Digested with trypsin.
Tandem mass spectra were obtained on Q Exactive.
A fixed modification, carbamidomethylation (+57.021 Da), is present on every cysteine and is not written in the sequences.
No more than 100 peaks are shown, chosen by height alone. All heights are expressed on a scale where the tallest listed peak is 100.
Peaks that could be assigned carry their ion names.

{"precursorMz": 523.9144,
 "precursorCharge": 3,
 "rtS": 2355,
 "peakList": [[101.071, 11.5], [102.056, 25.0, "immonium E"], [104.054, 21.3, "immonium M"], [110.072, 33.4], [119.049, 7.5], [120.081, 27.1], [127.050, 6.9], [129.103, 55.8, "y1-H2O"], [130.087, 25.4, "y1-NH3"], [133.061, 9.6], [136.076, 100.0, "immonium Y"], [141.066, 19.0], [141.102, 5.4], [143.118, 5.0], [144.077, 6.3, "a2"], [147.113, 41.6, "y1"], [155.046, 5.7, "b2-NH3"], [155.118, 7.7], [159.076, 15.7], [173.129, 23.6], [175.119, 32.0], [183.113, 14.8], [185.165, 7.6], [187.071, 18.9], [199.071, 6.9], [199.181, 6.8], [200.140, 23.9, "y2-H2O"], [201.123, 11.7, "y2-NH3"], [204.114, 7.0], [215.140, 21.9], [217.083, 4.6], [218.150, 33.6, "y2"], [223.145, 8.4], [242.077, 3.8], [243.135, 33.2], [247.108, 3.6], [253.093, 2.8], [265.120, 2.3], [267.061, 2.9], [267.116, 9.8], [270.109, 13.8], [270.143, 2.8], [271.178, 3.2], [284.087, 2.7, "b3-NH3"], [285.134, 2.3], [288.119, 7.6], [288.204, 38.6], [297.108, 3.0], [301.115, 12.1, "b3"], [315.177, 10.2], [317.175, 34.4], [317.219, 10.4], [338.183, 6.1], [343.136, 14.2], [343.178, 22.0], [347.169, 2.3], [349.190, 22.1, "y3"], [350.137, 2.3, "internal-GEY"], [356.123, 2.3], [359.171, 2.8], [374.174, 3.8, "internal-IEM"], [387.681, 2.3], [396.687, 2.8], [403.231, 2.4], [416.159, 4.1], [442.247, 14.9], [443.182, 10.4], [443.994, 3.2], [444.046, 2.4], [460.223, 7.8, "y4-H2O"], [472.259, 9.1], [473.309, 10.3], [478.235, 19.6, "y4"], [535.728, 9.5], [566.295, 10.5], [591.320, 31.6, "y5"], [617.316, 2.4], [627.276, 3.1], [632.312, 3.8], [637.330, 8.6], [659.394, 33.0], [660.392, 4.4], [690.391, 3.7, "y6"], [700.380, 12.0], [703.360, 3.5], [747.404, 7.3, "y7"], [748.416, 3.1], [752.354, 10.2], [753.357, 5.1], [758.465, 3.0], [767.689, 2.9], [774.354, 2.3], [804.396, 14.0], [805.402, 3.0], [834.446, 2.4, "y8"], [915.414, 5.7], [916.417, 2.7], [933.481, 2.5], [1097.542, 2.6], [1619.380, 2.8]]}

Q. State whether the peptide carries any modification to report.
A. No modifications to list.

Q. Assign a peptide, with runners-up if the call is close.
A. NGEYGTNSGVIEMAK
Conf.: 99%
Other candidates: n/a